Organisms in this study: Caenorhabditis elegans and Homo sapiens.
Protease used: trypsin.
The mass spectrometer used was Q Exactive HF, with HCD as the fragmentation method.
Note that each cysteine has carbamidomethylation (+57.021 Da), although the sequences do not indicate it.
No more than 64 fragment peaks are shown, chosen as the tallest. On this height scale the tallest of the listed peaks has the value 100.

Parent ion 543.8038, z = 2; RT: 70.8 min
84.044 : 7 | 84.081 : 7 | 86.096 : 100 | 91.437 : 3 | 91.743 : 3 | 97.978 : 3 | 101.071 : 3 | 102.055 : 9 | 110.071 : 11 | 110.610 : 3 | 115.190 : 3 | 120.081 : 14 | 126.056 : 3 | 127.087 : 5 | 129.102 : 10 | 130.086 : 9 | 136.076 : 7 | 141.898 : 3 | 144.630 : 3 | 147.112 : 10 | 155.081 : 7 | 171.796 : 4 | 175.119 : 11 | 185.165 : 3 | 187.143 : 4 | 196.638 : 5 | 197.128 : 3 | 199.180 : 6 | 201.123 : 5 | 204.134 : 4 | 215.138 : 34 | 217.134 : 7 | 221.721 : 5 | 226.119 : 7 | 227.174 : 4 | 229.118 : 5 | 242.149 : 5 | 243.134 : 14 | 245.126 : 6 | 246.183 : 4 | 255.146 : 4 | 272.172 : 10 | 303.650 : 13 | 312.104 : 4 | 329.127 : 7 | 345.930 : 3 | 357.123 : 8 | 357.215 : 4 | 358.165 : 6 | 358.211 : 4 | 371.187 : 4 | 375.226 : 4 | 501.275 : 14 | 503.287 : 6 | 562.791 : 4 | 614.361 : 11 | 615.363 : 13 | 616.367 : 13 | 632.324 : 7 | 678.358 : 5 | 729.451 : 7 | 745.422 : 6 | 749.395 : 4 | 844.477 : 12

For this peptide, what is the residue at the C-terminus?
K = lysine.

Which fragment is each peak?
y1 +K: 147.11
y2 +V: 246.18
y3 +E: 375.23
y4 +Q: 503.29
y5 +L: 616.37
y6 +I: 729.45
y7 +D: 844.48
b2 +LE: 243.13
b3 +D: 358.17
y1-H2O: 129.10
y1-NH3: 130.09
y3-H2O: 357.22
a2: 215.14
int. IL-CO: 199.18
int. DI-CO: 201.12
int. IL: 227.17
int. DI: 229.12
int. LQ: 242.15
Imm-E-H2O: 84.04
Imm-K-NH3: 84.08
Imm-L/I: 86.10
Imm-Q: 101.07
Imm-E: 102.06

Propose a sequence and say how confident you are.
LEDILQEVK
Confidence: high, 99%

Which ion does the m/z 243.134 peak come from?
Ion: b2. m/z: 243.134. Corresponds to the first 2 residues (LE), charge 1+.